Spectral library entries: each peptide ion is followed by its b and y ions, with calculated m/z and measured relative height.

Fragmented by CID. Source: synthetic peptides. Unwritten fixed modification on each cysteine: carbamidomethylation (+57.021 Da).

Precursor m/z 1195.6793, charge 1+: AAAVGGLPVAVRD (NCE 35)
370.21	2	b5
389.21	1	y3
427.23	2	b6
460.25	5	y4
540.31	7	b7
559.32	1	y5
637.37	5	b8
656.37	15	y6
736.44	6	b9
769.46	5	y7
807.47	6	b10
826.48	8	y8
883.50	12	y9
906.54	4	b11
982.57	9	y10
1053.61	15	y11
1062.64	100	b12
1124.64	3	y12

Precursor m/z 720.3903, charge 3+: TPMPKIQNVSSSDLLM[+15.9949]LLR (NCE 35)
201.15	1	y3(2+)
278.15	6	b5(2+)
288.20	26	y2
330.15	24	b3
331.21	9	y5(2+)
401.29	34	y3
427.20	19	b4
445.26	15	y7(2+)
505.28	59	b9(2+)
532.29	63	y9(2+)
548.32	83	y4
548.79	83	b10(2+)
555.30	33	b5
592.31	57	b11(2+)
625.34	66	y11(2+)
635.83	76	b12(2+)
661.41	86	y5
668.38	47	b6
682.37	100	y12(2+)
693.34	68	b13(2+)
746.40	17	y13(2+)
749.88	32	b14(2+)
774.49	43	y6
796.44	31	b7
802.94	37	y14(2+)
806.42	79	b15(2+)
879.94	46	b16(2+)
889.52	71	y7
910.48	90	b8
915.51	50	y16(2+)
936.48	61	b17(2+)
976.55	89	y8
981.03	47	y17(2+)
993.03	68	b18(2+)
1009.55	36	b9
1029.56	18	y18(2+)
1063.58	47	y9
1096.58	14	b10
1150.61	90	y10
1183.61	13	b11
1249.68	7	y11
1270.65	4	b12
1363.72	3	y12
1604.87	1	y14
1830.02	1	y16

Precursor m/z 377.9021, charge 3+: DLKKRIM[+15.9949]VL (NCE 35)
132.10	7	y1
179.11	1	b3(2+)
229.12	2	b2
231.17	2	y2
243.16	1	b4(2+)
324.20	10	y5(2+)
357.21	56	b3
378.21	1	y3
388.25	1	y6(2+)
451.27	7	b7(2+)
452.29	25	y7(2+)
485.31	1	b4
500.80	100	b8(2+)
508.84	2	y8(2+)
641.41	1	b5
647.39	1	y5
754.49	1	b6
775.49	1	y6
901.53	1	b7